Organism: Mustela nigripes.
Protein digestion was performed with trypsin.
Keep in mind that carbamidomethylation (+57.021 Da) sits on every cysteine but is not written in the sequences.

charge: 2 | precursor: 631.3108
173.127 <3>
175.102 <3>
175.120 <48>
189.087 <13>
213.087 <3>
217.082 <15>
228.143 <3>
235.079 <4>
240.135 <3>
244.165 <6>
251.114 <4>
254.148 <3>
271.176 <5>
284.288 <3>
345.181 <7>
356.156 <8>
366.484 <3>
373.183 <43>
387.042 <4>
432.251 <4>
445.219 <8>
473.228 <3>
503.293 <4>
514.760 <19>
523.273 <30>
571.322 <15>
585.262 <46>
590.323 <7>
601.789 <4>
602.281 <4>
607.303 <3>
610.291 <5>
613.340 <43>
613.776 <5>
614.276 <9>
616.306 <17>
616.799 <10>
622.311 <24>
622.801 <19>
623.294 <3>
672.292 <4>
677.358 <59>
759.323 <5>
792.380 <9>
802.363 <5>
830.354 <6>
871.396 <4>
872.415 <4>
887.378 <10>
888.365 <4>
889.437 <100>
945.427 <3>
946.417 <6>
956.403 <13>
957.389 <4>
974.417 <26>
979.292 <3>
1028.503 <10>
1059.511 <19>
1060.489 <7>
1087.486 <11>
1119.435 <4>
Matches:
1) SERPDSSAGSIR (confident, 99%)
Intensity explained: 76%
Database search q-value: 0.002
Protein: ATPase inhibitor, mitochondrial (ATP5IF1, M3YVR5)
Peak identities: y1 175.120 | y4 432.251 | y5 503.293 | y6 590.323 | y7 677.358 | y8 792.380 | y9 889.437 | y9++ 445.219 | y10++ 523.273 | b2 217.082 | b3 373.183 | b5 585.262 | b6 672.292 | b7 759.323 | b8 830.354 | b9 887.378 | b10 974.417 | b11 1087.486 | y2-NH3 271.176 | y9-NH3 872.415 | y10-NH3 1028.503 | y10-NH3++ 514.760 | b3-NH3 356.156 | b10-H2O 956.403 | b10-NH3 957.389 | a2 189.087 | a3 345.181 | a8 802.363 | a10 946.417 | a11 1059.511 | precursor-H2O++ 622.311 | precursor-NH3++ 622.801 | int PD 213.087